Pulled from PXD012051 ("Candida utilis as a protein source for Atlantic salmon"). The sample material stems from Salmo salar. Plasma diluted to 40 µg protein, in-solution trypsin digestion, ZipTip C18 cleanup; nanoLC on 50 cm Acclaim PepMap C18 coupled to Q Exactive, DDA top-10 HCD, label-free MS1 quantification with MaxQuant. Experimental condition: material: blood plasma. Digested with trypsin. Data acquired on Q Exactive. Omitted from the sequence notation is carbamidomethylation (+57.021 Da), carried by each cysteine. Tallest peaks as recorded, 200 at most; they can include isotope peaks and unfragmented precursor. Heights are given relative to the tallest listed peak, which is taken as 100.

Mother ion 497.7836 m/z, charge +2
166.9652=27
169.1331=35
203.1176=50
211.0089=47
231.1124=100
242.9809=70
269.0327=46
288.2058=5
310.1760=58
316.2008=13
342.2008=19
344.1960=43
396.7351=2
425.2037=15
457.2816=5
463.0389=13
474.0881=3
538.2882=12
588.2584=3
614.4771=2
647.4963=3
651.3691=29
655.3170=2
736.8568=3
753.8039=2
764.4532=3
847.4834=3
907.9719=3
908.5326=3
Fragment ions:
y(2) +YK: 310.1760
y(3) +D: 425.2037
y(4) +L: 538.2882
y(5) +L: 651.3691
y(6) +I: 764.4532
b(2) +[Delta:H(2)C(2)]-FG: 231.1124
b(3) +I: 344.1960
b(4) +L: 457.2816
a(2): 203.1176
a(3): 316.2008
int(LLD): 342.2008
Best hit: [Delta:H(2)C(2)]-FGILLDYK
Certainty: likely, 80%
Other possibilities: none close
Precursor neutral mass: 993.553 Da